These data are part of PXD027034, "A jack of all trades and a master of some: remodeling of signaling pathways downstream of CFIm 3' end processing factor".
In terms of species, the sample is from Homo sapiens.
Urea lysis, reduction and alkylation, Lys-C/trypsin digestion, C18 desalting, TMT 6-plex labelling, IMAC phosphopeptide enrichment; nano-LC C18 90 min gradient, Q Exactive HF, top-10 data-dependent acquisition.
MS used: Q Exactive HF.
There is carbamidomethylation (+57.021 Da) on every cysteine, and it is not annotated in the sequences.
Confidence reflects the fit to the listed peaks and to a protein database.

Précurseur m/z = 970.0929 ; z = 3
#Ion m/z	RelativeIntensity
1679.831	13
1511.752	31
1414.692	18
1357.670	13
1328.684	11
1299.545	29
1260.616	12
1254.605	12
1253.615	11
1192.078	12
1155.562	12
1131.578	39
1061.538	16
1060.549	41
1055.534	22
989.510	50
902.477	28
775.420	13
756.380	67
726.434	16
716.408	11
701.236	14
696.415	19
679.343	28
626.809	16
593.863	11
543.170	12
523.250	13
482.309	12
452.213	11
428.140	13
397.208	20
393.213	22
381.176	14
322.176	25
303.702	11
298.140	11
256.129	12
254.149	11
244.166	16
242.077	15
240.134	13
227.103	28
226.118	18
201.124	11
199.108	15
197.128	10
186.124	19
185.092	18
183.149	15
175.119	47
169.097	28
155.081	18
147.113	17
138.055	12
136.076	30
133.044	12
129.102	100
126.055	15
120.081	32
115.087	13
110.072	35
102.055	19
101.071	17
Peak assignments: y1+ at 175.119 | y5+ at 716.408 | y7+ at 902.477 | y8+ at 989.510 | y9+ at 1060.549 | y10+ at 1131.578 | y11+ at 1260.616 | y12+ at 1357.670 | y12++ at 679.343 | y13+ at 1414.692 | y14+ at 1511.752 | y14++ at 756.380 | y16+ at 1679.831 | y21++ at 1055.534 | y24++ at 1192.078 | b3-H3PO4+ at 242.077 | b5-H3PO4+ at 428.140 | b6-H3PO4+ at 543.170 | b8-H3PO4+ at 701.236 | b15-H3PO4+ at 1299.545 | int APG at 226.118 | int PEA at 298.140 | int PGPE at 381.176 | int PGPEA at 452.213 | int PGPEAA at 523.250 | Imm-E at 102.055 | y9+ M+1 at 1061.538
Peptide: GS[Phospho]DGEDSASGGKTPAPGPEAASGEWELLR
P(correct): 0.80
Next best: GSDGEDS[Phospho]ASGGKTPAPGPEAASGEWELLR [0.10]
Same sequence; the site is what is uncertain.
Precursor neutral mass: 2907.257 Da